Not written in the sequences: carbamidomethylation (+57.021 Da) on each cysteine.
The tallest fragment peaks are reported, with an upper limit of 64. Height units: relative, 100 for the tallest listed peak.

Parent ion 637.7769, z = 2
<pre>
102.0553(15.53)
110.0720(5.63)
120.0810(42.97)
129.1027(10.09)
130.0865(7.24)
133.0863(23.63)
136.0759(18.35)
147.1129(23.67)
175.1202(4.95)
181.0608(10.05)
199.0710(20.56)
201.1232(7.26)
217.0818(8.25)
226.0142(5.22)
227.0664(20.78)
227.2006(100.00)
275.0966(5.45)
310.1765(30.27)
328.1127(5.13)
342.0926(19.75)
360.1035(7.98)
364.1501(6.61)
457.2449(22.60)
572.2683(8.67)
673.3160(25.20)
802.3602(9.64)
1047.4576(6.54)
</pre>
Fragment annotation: 147.1129 y1 | 310.1765 y2 | 457.2449 y3 | 572.2683 y4 | 673.3160 y5 | 802.3602 y6 | 360.1035 b3 | 129.1027 y1-H2O | 130.0865 y1-NH3 | 227.0664 b2-H2O | 342.0926 b3-H2O | 102.0553 a1 | 217.0818 a2 | 364.1501 internal TDF | 120.0810 immonium F | 136.0759 immonium Y
Candidates:
1. EDDLETDFYK (99%)
Modified residues: none; Error: +3.3 ppm; Bonds covered: 7 of 9; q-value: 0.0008; Precursor neutral mass: 1273.539 Da; Residues the ladder does not order: E1-D3

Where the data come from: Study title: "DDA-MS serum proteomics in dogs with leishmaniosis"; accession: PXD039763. Taxonomy: Canis lupus familiaris. Recorded for this sample: material: serum; extract: SCX elution 100 mM NH4HCO3. The sample was digested using trypsin. These spectra were measured on Q Exactive.